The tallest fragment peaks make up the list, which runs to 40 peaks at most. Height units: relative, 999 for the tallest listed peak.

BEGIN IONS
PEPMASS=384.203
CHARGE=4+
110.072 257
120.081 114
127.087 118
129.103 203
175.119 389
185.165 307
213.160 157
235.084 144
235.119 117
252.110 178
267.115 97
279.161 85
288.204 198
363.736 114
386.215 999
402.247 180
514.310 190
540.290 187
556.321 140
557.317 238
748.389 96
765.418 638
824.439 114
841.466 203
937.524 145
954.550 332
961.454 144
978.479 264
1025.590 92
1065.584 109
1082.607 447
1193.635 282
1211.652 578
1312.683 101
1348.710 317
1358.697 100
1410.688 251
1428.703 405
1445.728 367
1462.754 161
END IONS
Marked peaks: y1 = 175.119; y2 = 288.204; y3 = 402.247; y5 = 556.321; y7 = 841.466; y8 = 954.550; y9 = 1025.590; y10 = 1082.607; y11 = 1211.652; y12 = 1348.710; y13 = 1462.754; b9 = 978.479; y7-NH3 = 824.439; y8-NH3 = 937.524; y10-NH3 = 1065.584; y11-H2O = 1193.635; y13-NH3 = 1445.728; b9-NH3 = 961.454; internal NH = 252.110; immonium H = 110.072
Top hit: ANHEGAIREPGNLR
Match probability: 0.99
Alternative assignments: none found
Modifications: none
Chemical formula: C63H104N24O21
Calculated monoisotopic mass: 1532.7808 Da
Matched intensity: 51%
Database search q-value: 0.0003
From protein: (4S)-4-hydroxy-5-phosphonooxypentane-2,3-dione isomerase (lsrG, A0A7H8UCR9)
Organism: Enterobacter cloacae
Neutral mass: 1532.783 Da
Order taken from the database: R8-E9, P10-G11

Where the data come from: Sample species: Enterobacter cloacae. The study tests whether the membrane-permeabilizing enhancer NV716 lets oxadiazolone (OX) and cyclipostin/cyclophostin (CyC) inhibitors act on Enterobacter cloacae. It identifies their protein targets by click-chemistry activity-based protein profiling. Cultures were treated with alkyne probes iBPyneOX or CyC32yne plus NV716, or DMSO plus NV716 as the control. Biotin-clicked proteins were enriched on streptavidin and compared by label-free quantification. The proteins had been digested by trypsin. Spectra were acquired on Q Exactive Plus. Charge deconvolution was applied to those fragments whose charge was readable.